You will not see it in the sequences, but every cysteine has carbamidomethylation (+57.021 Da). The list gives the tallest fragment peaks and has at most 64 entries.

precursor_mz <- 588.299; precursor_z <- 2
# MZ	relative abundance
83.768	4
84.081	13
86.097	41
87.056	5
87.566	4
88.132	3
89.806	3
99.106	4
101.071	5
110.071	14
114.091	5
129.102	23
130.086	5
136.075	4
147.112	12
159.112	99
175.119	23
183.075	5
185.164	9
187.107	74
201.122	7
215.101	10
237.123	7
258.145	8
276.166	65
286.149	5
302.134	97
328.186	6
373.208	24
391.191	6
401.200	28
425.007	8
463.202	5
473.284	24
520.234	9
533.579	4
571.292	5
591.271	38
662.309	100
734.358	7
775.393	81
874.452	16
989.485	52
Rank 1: SVDVIAAEDTR (prob. 99%)
Formula: C48H82N14O20; Calculated monoisotopic mass: 1174.5830 Da; Cleavages seen: 9 of 10; Measured neutral mass: 1174.583 Da
Explained peaks: y1 = 175.119; y2 = 276.166; y3 = 391.191; y4 = 520.234; y5 = 591.271; y6 = 662.309; y7 = 775.393; y8 = 874.452; y9 = 989.485; b2 = 187.107; b3 = 302.134; b4 = 401.200; a2 = 159.112; a4 = 373.208; int(VD) = 215.101; int(DVI) = 328.186; imm(L/I) = 86.097

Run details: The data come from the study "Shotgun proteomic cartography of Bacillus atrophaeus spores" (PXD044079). Biological source: Bacillus atrophaeus ATCC 9372. Experimental condition: strain: ATCC 9372; material: spores; extract: SDS-PAGE single band, trypsin digest. The proteins underwent trypsin digestion. MS/MS acquired on Q Exactive HF.